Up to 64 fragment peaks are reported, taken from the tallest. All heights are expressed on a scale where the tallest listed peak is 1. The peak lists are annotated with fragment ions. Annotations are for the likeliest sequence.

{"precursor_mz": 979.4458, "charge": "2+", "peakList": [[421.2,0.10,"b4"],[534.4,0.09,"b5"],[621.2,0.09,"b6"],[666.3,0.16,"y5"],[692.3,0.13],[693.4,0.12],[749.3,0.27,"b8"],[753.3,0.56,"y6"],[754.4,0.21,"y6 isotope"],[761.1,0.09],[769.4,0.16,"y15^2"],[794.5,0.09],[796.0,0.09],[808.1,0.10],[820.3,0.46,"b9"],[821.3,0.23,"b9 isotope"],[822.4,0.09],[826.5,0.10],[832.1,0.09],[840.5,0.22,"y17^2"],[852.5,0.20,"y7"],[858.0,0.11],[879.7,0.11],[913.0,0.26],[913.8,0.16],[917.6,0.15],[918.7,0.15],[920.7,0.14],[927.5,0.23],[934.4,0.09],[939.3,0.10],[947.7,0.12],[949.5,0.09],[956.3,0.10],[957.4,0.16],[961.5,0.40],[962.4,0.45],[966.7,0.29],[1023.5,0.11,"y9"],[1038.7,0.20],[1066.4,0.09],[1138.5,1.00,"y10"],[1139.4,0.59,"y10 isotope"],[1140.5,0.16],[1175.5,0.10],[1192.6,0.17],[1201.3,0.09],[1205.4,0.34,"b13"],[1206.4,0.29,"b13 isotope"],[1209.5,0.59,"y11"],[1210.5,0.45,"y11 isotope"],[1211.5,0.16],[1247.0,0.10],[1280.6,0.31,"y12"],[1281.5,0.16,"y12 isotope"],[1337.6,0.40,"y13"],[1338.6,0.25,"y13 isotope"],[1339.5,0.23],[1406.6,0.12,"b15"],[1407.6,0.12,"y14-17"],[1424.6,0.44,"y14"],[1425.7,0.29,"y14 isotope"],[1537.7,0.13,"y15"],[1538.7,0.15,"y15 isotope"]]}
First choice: DYAALSGAAN(+0.98)GNVSNETFR
Certainty: highly likely
Lower-ranked matches: -
Modifications: deamidation on N10
Intensity explained: 61%
Bond coverage: 12 of 18
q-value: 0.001
Species: Ceratopteris richardii
Measured neutral mass: 1956.877 Da
Order not fixed by the main ion series: D1-Y2, G11-N12, E16-R19

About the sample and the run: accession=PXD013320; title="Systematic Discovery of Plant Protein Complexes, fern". The sample is from Ceratopteris richardii. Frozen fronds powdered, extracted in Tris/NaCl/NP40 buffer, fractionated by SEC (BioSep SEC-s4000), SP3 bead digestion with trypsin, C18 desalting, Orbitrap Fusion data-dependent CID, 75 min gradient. Sample conditions: run type: fraction series; material: frond extract; extract: native extract, size exclusion chromatography. Proteins were proteolysed with trypsin. Instrument for these spectra: Orbitrap Fusion. Fragment m/z values are accurate only to about 0.5.